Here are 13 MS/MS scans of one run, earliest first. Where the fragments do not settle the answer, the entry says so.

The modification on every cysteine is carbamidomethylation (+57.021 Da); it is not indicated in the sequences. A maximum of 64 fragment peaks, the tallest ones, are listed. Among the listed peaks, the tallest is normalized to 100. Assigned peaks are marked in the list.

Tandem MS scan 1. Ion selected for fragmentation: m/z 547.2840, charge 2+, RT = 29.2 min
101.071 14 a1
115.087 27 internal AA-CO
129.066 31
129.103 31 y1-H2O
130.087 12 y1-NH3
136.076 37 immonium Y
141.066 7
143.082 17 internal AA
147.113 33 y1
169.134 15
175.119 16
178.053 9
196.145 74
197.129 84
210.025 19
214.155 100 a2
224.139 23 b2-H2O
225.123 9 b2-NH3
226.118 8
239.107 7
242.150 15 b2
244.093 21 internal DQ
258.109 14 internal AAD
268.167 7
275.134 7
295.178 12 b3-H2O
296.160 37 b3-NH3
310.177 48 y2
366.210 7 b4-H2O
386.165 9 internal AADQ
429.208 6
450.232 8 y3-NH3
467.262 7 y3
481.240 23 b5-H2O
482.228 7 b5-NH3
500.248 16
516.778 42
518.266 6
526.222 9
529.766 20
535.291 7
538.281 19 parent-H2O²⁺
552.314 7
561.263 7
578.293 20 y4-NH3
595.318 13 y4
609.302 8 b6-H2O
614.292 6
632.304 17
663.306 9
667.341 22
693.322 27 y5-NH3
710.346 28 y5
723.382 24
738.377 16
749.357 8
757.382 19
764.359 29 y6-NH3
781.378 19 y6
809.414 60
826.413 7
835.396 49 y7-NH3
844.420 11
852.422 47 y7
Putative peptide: QIAADQR[+0.9840]YK 0.90
Mods: citrullination on R7; Elemental formula: C47H76N14O16; Precursor neutral mass: 1092.553 Da

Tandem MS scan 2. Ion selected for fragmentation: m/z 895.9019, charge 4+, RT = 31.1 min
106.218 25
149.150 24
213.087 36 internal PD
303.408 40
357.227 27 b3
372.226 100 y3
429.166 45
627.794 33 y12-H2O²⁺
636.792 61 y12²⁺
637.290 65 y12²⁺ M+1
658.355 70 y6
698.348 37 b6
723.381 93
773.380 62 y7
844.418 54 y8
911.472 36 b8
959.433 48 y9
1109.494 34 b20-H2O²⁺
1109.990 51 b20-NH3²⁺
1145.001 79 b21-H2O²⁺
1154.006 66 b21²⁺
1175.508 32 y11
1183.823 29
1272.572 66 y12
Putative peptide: TVRPEDVNQQEEGSPHEDTSAPDTDADGTQPQK isolated at M+2 0.90
Mods: none; Elemental formula: C144H224N44O63; Precursor neutral mass: 3579.578 Da (M+2 peak)

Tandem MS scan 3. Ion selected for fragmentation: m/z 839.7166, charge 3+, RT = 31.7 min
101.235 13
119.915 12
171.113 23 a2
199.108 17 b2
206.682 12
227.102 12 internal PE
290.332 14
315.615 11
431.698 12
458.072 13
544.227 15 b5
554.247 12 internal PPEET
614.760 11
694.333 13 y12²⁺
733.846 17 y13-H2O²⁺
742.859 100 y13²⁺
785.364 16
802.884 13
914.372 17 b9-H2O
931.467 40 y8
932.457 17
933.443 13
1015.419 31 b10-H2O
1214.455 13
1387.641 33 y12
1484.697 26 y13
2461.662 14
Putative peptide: TPTEN[+0.9840]GTTETPPEETPEKATEEK 0.60
Precursor neutral mass: 2516.128 Da

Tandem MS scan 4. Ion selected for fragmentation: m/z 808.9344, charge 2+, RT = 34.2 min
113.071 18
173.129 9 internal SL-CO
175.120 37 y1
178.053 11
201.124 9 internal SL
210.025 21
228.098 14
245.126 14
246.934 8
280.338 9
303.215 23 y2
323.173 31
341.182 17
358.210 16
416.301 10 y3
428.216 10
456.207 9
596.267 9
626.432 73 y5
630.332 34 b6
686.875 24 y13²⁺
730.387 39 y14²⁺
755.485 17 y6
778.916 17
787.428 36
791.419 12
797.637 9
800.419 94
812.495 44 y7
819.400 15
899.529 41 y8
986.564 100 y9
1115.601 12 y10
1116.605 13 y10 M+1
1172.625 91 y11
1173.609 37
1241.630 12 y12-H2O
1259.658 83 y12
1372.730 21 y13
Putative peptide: RSLSGESSGEPLIKR isolated at M+1 0.90
Mods: none; Elemental formula: C67H118N22O24; Precursor neutral mass: 1615.854 Da (M+1 peak)

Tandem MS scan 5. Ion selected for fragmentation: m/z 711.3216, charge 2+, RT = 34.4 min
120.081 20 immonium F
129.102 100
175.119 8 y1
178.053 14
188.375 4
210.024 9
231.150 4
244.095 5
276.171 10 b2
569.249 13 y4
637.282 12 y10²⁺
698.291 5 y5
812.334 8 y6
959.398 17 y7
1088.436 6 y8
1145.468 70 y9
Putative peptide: FKGEFNEAYCR isolated at M+1 0.99
Mods: only the fixed ones; Elemental formula: C63H89N17O19S; Precursor neutral mass: 1420.629 Da (M+1 peak)

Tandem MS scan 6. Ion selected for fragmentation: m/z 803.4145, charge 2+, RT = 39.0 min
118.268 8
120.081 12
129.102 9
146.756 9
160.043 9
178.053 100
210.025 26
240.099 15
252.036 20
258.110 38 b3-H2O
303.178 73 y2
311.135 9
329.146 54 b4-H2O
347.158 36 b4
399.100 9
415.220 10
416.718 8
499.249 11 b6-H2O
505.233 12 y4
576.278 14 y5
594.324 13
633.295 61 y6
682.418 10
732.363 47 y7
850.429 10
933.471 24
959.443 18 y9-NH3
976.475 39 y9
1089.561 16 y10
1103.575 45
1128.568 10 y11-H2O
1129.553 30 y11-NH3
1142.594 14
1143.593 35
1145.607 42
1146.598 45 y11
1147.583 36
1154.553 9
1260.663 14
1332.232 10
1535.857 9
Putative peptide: SSTAIGLSR[+0.9840]VGASDQR 0.90
Mods: citrullination on R9; Elemental formula: C64H112N22O26; Precursor neutral mass: 1604.814 Da

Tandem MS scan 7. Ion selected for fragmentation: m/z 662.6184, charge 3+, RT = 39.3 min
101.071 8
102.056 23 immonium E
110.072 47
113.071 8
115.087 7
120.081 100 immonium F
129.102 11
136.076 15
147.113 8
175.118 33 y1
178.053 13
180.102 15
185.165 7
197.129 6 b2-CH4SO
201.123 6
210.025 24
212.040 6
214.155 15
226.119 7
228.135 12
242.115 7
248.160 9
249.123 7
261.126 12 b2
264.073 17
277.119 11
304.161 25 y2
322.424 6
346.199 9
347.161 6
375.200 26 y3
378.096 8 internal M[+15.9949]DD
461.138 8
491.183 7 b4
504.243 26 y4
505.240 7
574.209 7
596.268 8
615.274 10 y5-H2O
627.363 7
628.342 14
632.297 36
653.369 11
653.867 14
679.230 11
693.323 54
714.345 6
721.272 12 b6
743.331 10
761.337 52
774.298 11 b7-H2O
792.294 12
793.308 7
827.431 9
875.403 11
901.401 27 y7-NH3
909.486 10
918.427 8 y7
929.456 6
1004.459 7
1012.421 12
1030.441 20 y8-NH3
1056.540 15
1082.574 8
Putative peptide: IM[+15.9949]DDTEAFEREQ[+0.9840]EAER 0.85
Mods: oxidation on M2 and deamidation on Q12; Elemental formula: C80H124N22O35S; Precursor neutral mass: 1984.833 Da

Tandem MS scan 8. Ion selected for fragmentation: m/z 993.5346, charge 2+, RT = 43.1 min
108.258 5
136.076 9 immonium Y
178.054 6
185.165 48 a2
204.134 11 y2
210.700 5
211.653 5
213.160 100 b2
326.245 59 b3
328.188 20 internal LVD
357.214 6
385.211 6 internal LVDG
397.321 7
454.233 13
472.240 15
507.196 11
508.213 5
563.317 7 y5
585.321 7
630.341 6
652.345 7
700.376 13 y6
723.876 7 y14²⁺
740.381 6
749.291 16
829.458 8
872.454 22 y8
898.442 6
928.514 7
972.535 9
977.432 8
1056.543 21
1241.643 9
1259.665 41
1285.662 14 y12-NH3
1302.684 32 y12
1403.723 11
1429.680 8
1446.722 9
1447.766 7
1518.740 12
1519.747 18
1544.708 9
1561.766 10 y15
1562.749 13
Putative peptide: LVLVDGSPAYVATHTTR[+0.9840]GK 0.70
Precursor neutral mass: 1985.055 Da

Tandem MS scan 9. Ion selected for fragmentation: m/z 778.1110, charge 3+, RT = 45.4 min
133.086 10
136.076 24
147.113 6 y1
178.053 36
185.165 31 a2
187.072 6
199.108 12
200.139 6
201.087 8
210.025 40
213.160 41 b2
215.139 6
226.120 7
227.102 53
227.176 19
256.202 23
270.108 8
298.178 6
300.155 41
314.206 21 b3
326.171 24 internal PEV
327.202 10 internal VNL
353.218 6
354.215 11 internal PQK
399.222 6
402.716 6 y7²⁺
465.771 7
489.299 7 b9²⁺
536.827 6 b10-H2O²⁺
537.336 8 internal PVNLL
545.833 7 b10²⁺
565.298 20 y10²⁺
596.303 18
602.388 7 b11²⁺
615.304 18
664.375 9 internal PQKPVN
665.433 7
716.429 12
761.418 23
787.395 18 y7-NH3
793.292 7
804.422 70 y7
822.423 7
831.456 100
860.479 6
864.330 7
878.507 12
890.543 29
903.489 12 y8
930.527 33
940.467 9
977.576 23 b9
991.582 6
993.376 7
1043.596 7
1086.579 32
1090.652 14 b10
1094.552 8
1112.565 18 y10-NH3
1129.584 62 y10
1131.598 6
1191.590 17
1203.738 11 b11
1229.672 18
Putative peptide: VLTPQKPVNLLPEVPSQTSR[+0.9840]K 0.60; VLTPQKPVNLLPEVPSQ[+0.9840]TSRK 0.25
Too few site-determining ions to place the modification firmly.
Precursor neutral mass: 2331.311 Da

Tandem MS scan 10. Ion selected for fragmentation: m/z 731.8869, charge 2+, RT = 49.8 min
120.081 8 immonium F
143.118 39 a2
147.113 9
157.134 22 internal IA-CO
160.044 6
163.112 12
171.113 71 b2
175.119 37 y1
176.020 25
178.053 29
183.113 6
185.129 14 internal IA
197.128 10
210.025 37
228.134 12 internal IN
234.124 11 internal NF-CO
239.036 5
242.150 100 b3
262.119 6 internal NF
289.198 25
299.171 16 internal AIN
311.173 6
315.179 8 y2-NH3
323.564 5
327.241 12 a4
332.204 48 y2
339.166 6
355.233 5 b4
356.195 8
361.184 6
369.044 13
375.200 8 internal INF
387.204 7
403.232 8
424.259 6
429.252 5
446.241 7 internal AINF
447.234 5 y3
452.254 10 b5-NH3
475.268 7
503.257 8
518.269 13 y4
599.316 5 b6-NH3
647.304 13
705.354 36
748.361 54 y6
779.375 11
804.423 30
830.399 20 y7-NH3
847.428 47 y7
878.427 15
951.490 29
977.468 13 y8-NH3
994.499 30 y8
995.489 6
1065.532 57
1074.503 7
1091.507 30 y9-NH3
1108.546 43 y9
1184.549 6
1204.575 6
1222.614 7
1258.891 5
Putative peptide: GIAINFVTEADR[+0.9840]R 0.90
Mods: citrullination on R12; Elemental formula: C63H103N19O21; Precursor neutral mass: 1461.759 Da

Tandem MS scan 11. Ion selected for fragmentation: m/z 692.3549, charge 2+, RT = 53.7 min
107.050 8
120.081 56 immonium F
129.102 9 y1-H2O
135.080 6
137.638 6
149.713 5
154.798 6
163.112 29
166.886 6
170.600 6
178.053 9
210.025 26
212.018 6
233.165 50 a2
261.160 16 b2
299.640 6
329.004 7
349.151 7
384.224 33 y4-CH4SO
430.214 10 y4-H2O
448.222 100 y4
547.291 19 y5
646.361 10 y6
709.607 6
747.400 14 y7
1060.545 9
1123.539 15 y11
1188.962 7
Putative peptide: IFGN[+0.9840]GFTVVPM[+15.9949]GK 0.80
Precursor neutral mass: 1382.695 Da

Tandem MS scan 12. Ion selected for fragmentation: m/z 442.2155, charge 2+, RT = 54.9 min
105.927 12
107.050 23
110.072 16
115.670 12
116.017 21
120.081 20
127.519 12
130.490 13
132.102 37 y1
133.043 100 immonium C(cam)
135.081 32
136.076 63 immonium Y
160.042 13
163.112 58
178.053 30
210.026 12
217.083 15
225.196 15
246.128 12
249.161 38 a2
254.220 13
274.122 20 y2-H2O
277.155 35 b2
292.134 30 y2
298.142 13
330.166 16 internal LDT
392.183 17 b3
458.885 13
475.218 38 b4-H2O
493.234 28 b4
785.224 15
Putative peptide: YLDTVCL 0.98
Mods: only the fixed ones; Elemental formula: C39H62N8O13S; Precursor neutral mass: 882.416 Da

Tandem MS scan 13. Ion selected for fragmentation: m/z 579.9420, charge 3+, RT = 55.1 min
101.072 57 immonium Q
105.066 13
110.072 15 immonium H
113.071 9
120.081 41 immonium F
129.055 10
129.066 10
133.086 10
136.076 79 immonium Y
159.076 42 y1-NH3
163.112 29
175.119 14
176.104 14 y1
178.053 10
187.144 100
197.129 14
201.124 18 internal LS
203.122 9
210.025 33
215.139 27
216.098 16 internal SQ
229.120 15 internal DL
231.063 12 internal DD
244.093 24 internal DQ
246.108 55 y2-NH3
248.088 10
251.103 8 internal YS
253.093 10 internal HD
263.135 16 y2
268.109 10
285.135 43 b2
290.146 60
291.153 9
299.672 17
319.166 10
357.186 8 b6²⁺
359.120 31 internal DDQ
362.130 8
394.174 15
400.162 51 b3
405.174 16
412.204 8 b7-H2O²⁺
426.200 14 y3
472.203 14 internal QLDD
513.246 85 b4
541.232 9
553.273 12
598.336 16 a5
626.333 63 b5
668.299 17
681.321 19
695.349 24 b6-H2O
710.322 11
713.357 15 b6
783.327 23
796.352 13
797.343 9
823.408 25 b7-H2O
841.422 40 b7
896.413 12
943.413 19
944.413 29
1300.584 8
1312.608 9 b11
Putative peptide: FHDLLSQLDDQYSR[+0.9840] 0.80; FHDLLSQLDDQYSR isolated at M+1 0.05
Deamidation and a 13C precursor both add about 1 Da.
Precursor neutral mass: 1736.804 Da

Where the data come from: Digestion: trypsin. Recorded with HCD fragmentation (instrument: Q Exactive).